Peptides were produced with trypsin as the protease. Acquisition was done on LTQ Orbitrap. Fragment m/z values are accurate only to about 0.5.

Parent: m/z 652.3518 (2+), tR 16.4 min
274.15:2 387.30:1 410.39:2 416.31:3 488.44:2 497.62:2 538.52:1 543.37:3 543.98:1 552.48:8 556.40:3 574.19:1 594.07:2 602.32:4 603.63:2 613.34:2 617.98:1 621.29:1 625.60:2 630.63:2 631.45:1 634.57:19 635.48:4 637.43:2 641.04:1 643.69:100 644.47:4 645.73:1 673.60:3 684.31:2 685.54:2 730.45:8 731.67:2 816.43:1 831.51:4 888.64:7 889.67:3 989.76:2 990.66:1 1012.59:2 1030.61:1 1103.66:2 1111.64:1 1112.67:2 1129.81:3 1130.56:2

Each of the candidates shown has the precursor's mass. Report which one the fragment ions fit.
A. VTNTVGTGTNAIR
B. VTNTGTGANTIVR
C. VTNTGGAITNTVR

B, VTNTGTGANTIVR. Matched b and y ions by option: 12 for A, 17 for B and 11 for C.

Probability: 99%
Fragment assignments: 602.32 [y5]; 673.60 [y6 +A]; 730.45 [y7 +G]; 831.51 [y8 +T]; 888.64 [y9 +G]; 989.76 [y10 +T]; 552.48 [y11++ +N]; 416.31 [b4]; 1129.81 [b12]; 543.37 [y11-H2O++]; 556.40 [b6-H2O]; 613.34 [b7-H2O]; 684.31 [b8-H2O]; 643.69 [p-H2O++]; 889.67 [y9 M+1]; 990.66 [y10 M+1]